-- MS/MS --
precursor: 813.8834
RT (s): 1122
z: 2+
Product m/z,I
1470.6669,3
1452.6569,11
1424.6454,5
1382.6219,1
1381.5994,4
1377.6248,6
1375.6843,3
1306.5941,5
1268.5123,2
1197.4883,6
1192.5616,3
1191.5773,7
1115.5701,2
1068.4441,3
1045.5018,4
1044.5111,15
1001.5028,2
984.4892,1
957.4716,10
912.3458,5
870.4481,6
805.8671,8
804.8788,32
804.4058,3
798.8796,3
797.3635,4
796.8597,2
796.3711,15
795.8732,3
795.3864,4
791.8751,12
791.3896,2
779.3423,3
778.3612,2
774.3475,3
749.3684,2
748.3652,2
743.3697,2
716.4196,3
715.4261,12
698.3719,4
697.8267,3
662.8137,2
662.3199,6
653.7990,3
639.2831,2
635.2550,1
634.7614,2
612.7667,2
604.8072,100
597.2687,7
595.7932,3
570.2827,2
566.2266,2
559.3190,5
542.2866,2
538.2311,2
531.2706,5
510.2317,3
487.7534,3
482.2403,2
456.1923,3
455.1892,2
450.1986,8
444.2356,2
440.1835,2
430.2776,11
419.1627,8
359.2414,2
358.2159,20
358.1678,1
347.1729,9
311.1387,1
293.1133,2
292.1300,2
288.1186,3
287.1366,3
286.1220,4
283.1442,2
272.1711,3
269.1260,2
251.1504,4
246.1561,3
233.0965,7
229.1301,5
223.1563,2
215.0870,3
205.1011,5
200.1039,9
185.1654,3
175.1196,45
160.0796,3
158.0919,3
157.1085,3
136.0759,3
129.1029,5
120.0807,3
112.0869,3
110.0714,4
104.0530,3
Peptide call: MTADFSSGDREALAR, 99%
Modifications: none
Chemical formula: C66H107N21O25S
Calculated mass: 1625.7468 Da
Precursor mass error: +3.4 ppm
Backbone bonds with an ion: 13 of 14
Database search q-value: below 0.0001
Protein match: Hpt domain protein (DVU_1420, Q72C64)
Observed mass: 1625.752 Da
Stretches of unproven order: G8-D9
Explained peaks:
104.0530 → immonium M
112.0869 → immonium R-NH3
120.0807 → immonium F
157.1085 → y_1-H2O
158.0919 → y_1-NH3
175.1196 → y_1
205.1011 → a_2
215.0870 → b_2-H2O
229.1301 → y_2-NH3
233.0965 → b_2
246.1561 → y_2
286.1220 → b_3-H2O
288.1186 → int(TAD)
359.2414 → y_3
419.1627 → b_4
430.2776 → y_4
444.2356 → y_8++
487.7534 → y_9++
531.2706 → y_10++
538.2311 → a_5
542.2866 → y_5-NH3
559.3190 → y_5
566.2266 → b_5
595.7932 → y_11-H2O++
604.8072 → y_11++
634.7614 → b_12++
635.2550 → b_6-H2O
653.7990 → y_12-NH3++
662.3199 → y_12++
697.8267 → y_13++
715.4261 → y_6
748.3652 → y_14++
804.8788 → precursor-H2O++
870.4481 → y_8-NH3
912.3458 → b_9
957.4716 → y_9-NH3
1044.5111 → y_10-NH3
1068.4441 → b_10
1191.5773 → y_11-NH3
1197.4883 → b_11
1268.5123 → b_12
1306.5941 → y_12-NH3
1377.6248 → y_13-NH3
1381.5994 → b_13
1424.6454 → a_14
1452.6569 → b_14

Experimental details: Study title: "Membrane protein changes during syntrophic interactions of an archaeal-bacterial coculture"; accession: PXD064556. Species listed for the study: Nitratidesulfovibrio vulgaris str. Hildenborough and Methanococcus maripaludis S2. Sample conditions: material: whole cells; medium: CCMA medium, anaerobic, 37 °C; time: stationary phase. Proteins were proteolysed with trypsin. Spectra were acquired by HCD fragmentation; the instrument was Orbitrap Exploris 480.